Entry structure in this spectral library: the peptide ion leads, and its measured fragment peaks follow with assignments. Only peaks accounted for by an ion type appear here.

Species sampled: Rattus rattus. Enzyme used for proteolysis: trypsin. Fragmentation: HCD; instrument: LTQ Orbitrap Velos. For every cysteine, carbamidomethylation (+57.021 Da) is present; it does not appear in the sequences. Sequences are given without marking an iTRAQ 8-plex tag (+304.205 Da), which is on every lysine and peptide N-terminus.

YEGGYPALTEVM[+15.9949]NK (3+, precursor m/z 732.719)
1. 102.055;53 imm. E
2. 136.076;537 imm. Y
3. 141.102;241 internal PA-CO
4. 169.098;349 internal PA
5. 197.129;76 internal LT-H2O
6. 203.103;71 internal TE-CO
7. 213.088;37 internal TE-H2O
8. 215.140;34 internal LT
9. 231.098;144 internal TE
10. 262.086;45 internal M[+15.9949]N
11. 282.181;73 internal PAL
12. 305.210;163 whole tag
13. 440.279;110 a_1+
14. 451.316;271 y_1+
15. 468.273;350 b_1+
16. 548.333;48 y_2-NH3+
17. 565.360;232 y_2+
18. 569.320;54 a_2+
19. 597.318;234 b_2+
20. 648.396;204 y_3-CH4SO+
21. 654.339;156 b_3+
22. 683.366;68 a_4+
23. 711.360;871 b_4+
24. 747.467;71 y_4-CH4SO+
25. 846.429;560 a_5+
26. 856.409;50 b_5-H2O+
27. 874.424;999 b_5+
28. 971.477;76 b_6+
29. 977.554;42 y_6-CH4SO+
30. 1014.521;77 a_7+
31. 1042.515;313 b_7+
Estimated confidence: 99%

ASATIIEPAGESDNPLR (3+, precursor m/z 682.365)
1. 102.055;124 imm. E
2. 112.087;33 imm. R-NH3
3. 141.102;290 internal PA-CO
4. 158.093;61 y_1-NH3+
5. 169.097;167 internal PA
6. 175.119;329 y_1+
7. 183.149;89 internal PL-CO
8. 187.072;56 internal GE
9. 211.145;61 internal PL
10. 215.139;44 internal TI
11. 226.119;99 internal PAG
12. 243.134;40 internal IE
13. 258.109;50 internal AGE
14. 271.177;39 y_2-NH3+
15. 305.209;54 whole tag
16. 348.252;32 a_1+
17. 355.162;60 internal EPAG
18. 368.230;224 y_3-NH3+
19. 376.247;483 b_1+
20. 385.256;226 y_3+
21. 435.286;34 a_2+
22. 445.268;119 b_2-H2O+
23. 463.279;233 b_2+
24. 482.273;165 y_4-NH3+
25. 499.299;627 y_4+
26. 506.321;68 a_3+
27. 516.307;143 b_3-H2O+
28. 534.316;447 b_3+
29. 557.226;43 internal PAGESD
30. 607.370;102 a_4+
31. 614.327;49 y_5+
32. 617.354;999 b_4-H2O+
33. 635.364;880 b_4+
34. 701.358;243 y_6+
35. 720.454;98 a_5+
36. 730.438;283 b_5-H2O+
37. 748.449;357 b_5+
38. 830.404;53 y_7+
39. 861.530;78 b_6+
40. 887.423;318 y_8+
41. 958.461;261 y_9+
42. 990.575;66 b_7+
43. 1037.509;38 y_10-H2O+
44. 1038.492;37 y_10-NH3+
45. 1055.515;434 y_10+
Estimated confidence: 99%

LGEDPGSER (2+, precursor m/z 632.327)
1. 102.055;11 imm. E
2. 112.087;11 imm. R-NH3
3. 155.082;12 internal PG
4. 158.092;23 y_1-NH3+
5. 175.119;153 y_1+
6. 242.113;19 internal PGS
7. 304.161;12 y_2+
8. 305.210;32 whole tag
9. 371.157;31 internal PGSE
10. 390.298;25 a_1+
11. 418.294;108 b_1+
12. 431.190;10 y_4-NH3+
13. 448.216;10 y_4+
14. 475.315;28 b_2+
15. 527.258;38 y_5-H2O+
16. 528.241;79 y_5-NH3+
17. 545.268;999 y_5+
18. 576.362;17 a_3+
19. 604.358;42 b_3+
20. 660.296;15 y_6+
21. 719.385;178 b_4+
22. 846.359;45 y_8+
Estimated confidence: 99%